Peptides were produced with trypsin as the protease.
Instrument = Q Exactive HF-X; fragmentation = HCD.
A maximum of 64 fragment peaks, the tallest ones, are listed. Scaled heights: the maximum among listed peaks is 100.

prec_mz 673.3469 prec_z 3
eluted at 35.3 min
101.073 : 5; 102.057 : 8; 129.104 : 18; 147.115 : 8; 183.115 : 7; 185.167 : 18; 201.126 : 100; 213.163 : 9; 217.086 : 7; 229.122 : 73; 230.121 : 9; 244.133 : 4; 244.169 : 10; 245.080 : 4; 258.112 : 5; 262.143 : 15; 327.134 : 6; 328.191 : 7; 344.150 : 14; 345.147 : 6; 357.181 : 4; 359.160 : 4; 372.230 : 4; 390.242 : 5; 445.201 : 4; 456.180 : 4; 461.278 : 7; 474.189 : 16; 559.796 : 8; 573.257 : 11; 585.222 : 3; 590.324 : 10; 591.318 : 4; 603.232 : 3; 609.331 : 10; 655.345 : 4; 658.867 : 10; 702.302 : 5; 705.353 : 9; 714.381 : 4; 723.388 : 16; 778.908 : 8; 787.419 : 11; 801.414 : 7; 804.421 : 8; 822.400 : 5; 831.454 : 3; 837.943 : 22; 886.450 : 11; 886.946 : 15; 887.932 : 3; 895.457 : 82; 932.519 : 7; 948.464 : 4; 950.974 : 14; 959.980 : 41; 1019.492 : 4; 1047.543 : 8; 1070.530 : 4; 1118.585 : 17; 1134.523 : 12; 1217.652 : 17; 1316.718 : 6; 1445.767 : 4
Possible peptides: {"VEDTQEVVADKVDEAKDK": "very high"}
PTMs: none
Calculated mass: 2016.9851 Da
Precursor mass error: +16.7 ppm
Bond coverage: 17 of 17
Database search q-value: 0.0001
Measured neutral mass: 2017.019 Da
Fragment annotation:
147.115 → y1
262.143 → y2
390.242 → y3
461.278 → y4
590.324 → y5
705.353 → y6
804.421 → y7
932.519 → y8
1047.543 → y9
1118.585 → y10
559.796 → y10++
1217.652 → y11
609.331 → y11++
1316.718 → y12
658.867 → y12++
1445.767 → y13
723.388 → y13++
787.419 → y14++
837.943 → y15++
895.457 → y16++
959.980 → y17++
229.122 → b2
344.150 → b3
445.201 → b4
573.257 → b5
702.302 → b6
129.104 → y1-H2O
244.133 → y2-H2O
372.230 → y3-H2O
714.381 → y13-H2O++
778.908 → y14-NH3++
886.450 → y16-H2O++
886.946 → y16-NH3++
950.974 → y17-H2O++
201.126 → a2
217.086 → int DT
245.080 → int ED
258.112 → int QE
327.134 → int DTQ-H2O
345.147 → int DTQ
357.181 → int QEV
359.160 → int TQE
474.189 → int EDTQ
101.073 → immonium Q
102.057 → immonium E
Looks chimeric with: VLDAM[Oxidation]NSLDQPK/2 at m/z 673.84, with b2 213.163, y2 244.169, b3 328.191, y8 948.464, y9 1019.492, y10 1134.523